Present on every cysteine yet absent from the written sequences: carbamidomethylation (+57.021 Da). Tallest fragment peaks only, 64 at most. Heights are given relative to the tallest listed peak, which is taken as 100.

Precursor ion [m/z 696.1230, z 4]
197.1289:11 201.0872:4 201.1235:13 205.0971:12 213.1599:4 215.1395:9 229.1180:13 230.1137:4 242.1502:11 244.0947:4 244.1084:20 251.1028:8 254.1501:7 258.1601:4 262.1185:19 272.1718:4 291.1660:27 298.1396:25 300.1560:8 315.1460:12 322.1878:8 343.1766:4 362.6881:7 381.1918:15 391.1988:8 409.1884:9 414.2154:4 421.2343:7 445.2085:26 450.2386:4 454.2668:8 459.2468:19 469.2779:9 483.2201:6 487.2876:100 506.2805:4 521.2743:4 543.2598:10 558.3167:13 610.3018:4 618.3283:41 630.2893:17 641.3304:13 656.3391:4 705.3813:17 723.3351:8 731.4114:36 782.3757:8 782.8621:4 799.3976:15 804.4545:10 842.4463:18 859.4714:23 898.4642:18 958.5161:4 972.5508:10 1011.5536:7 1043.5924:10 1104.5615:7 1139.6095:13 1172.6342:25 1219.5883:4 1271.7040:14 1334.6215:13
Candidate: GQPAEFPVTGVIAGWVEALQLMPVGSK, probability 90%
Mods: none; Calculated mass: 2780.4571 Da; Backbone bonds with an ion: 11 of 26; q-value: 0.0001; Protein: Peptidyl-prolyl cis-trans isomerase (fklB, B6ELM8); Position in protein: 144-170; Species: Aliivibrio salmonicida; Neutral mass: 2780.463 Da; Order not shown by the fragments: G1-E5, P7-W15, P23-V24, G25-K27
Annotation: 197.13 -> internal PV, 201.09 -> internal AE, 201.12 -> internal VT, 213.16 -> internal VI, 229.12 -> internal VE, 242.15 -> internal LQ, 244.11 -> internal GW, 254.15 -> internal PVG, 291.17 -> y3, 298.14 -> internal PAE, 300.16 -> internal VEA, 315.15 -> internal AGW, 343.18 -> internal GWV, 414.22 -> internal AGWV, 421.23 -> y8-18^2, 445.21 -> internal PAEF, 454.27 -> internal PVTGV, 469.28 -> y5-18, 483.22 -> b5, 487.29 -> y5, 618.33 -> y6, 630.29 -> b6, 641.33 -> internal PAEFPV, 731.41 -> y7, 842.45 -> y8-17, 859.47 -> y8, 972.55 -> y9, 1043.59 -> y10, 1172.63 -> y11, 1271.70 -> y12

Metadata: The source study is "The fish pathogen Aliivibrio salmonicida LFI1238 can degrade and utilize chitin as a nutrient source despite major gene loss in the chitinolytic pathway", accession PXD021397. Organism: Aliivibrio salmonicida LFI1238. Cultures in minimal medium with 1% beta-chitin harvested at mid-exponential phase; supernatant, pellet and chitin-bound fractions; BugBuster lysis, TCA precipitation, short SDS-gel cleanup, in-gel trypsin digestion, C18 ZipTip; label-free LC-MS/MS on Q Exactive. The enzyme used for digestion was trypsin. Instrument: Q Exactive, HCD.